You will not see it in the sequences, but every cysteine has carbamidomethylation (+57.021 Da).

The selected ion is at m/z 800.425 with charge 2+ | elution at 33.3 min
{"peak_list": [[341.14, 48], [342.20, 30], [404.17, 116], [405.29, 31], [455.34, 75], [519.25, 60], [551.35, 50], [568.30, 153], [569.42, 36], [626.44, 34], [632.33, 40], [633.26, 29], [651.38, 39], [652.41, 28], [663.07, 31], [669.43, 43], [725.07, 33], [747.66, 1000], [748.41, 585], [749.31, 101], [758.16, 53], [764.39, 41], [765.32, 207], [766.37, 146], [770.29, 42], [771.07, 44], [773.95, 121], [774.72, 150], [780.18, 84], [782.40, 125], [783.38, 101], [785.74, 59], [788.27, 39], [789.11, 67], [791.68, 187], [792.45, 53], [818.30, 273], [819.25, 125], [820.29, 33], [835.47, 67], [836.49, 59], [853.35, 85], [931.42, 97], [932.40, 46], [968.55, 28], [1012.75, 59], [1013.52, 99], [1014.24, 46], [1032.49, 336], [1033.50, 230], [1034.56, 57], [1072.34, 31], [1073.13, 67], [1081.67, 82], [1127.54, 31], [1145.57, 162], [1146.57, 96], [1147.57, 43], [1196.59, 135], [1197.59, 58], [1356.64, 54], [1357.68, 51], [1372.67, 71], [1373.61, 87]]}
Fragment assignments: y3+ = 404.17, y3+ isotope = 405.29, b4+ = 455.34, y4+ = 519.25, b5-NH3+ = 551.35, b5+ = 568.30, b5+ isotope = 569.42, y5+ = 632.33, b6-H2O+ = 651.38, b6+ = 669.43, b7-H2O+ = 764.39, b7-NH3+ = 765.32, b7+ = 782.40, p-H2O++ = 791.68, y7+ = 818.30, y7+ isotope = 819.25, b8-H2O+ = 835.47, b8+ = 853.35, y8+ = 931.42, y8+ isotope = 932.40, b9+ = 968.55, y9+ = 1032.49, y9+ isotope = 1033.50, b10+ = 1081.67, y10-H2O+ = 1127.54, y10+ = 1145.57, y10+ isotope = 1146.57, b11+ = 1196.59, b11+ isotope = 1197.59, b12+ = 1356.64, b12+ isotope = 1357.68, y12+ = 1372.67
Assignment: VQNLITLADLDCPK
Assignment confidence: very high, 99%
Chemical formula: C69H118N18O23S
Explained intensity: 48%
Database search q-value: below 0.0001

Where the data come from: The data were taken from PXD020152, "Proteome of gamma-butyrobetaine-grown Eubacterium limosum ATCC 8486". In terms of species, the sample is from Eubacterium limosum. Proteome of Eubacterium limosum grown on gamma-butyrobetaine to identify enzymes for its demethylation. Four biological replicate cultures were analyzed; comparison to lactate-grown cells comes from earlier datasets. The sample: strain: ATCC 8486; genome: CP019962.1; material: cells; treatment: gamma-butyrobetaine as growth substrate; dose: 50 mM; medium: defined anaerobic low salt medium. Proteolysis was carried out with trypsin. Acquisition was done on Orbitrap Fusion. Low-resolution MS/MS; allow 0.5 m/z on fragment masses.